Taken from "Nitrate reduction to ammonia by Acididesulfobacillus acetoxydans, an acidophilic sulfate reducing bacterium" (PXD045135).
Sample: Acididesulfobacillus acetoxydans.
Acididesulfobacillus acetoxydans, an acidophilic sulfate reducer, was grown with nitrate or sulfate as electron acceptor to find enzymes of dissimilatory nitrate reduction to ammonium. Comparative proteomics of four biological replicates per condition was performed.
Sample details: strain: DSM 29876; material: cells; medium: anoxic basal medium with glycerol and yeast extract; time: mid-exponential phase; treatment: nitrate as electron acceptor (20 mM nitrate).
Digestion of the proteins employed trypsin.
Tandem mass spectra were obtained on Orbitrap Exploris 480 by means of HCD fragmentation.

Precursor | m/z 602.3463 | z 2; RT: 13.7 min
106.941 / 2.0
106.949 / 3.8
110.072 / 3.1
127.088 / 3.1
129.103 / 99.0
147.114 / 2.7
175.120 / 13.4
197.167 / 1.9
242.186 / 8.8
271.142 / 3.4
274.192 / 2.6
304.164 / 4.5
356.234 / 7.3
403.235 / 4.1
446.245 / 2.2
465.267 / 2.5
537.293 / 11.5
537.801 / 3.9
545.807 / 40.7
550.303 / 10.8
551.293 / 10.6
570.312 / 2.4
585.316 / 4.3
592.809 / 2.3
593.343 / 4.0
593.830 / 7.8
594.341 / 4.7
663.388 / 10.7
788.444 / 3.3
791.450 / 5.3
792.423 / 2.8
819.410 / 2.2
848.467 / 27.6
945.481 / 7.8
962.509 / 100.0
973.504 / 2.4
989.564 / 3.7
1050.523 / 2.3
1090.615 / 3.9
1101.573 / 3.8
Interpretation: IKNGQLFVER, probability 99%
Formula: C54H90N16O15; Calculated mass: 1202.6772 Da; Precursor mass error: +0.7 ppm; Bond coverage: 9 of 9; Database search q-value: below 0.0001; Protein's organism: Acididesulfobacillus acetoxydans
Annotation:
y1 175.12
b2 242.19
y2 304.16
b3 356.23
y3 403.24
internal GQLF 446.25
y9-NH3++ 537.29
y9++ 545.81
y4 550.30
precursor-H2O++ 593.34
precursor-NH3++ 593.83
y5 663.39
y6 791.45
y7 848.47
y8-NH3 945.48
y8 962.51
y9 1090.62